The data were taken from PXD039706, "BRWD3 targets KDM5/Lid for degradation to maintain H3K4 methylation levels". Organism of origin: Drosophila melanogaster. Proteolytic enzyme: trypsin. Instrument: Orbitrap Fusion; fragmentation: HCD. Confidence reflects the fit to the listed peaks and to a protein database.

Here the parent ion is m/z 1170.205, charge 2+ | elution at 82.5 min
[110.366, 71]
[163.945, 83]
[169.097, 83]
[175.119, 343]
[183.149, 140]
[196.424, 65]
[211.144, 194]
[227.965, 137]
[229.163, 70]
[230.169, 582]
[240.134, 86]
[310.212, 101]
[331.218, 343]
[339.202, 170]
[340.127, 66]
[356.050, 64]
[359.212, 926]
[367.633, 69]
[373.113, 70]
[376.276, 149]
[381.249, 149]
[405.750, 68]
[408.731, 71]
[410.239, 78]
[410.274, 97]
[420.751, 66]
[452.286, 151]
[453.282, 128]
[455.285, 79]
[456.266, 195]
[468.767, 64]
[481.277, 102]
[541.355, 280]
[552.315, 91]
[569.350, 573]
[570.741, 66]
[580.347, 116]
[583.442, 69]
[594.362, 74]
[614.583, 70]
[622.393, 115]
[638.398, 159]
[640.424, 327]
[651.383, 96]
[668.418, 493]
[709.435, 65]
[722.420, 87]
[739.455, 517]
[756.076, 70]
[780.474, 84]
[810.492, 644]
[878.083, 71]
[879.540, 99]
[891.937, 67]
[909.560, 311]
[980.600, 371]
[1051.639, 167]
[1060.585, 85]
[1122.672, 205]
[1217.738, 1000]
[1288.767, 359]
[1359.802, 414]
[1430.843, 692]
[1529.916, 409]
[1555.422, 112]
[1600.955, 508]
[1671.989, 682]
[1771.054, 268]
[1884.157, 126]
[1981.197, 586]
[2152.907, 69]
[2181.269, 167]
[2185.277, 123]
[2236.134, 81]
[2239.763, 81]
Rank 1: [+229.1629]-EPLVAAVAAAPAAVVAAPAPVVR [confident]
Modifications: a TMT 6/10/11-plex tag on the N-terminus; Chemical formula: C105[13C]4H184N27[15N]O28; Share of listed intensity explained: 79%; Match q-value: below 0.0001; Taxon: Drosophila melanogaster; Order not fixed by the main ion series: P11-V14, P18-V22
Marked peaks:
y1	175.119
y6	638.398
y7	709.435
y8	780.474
y9	879.540
y13	1217.738
y14	1288.767
y15	1359.802
y16	1430.843
y17	1529.916
y18	1600.955
y19	1671.989
y20	1771.054
y21	1884.157
y22	1981.197
b1	359.212
b2	456.266
b3	569.350
b4	668.418
b5	739.455
b6	810.492
b7	909.560
b8	980.600
b9	1051.639
b10	1122.672
y4-NH3	453.282
a1	331.218
a4	640.424
internal-AP	169.097
internal-PL-CO	183.149
internal-PL	211.144
internal-AAP	240.134
internal-PLV	310.212
internal-PAAV	339.202
internal-PLVA	381.249
internal-PLVAA	452.286
intact tag	230.169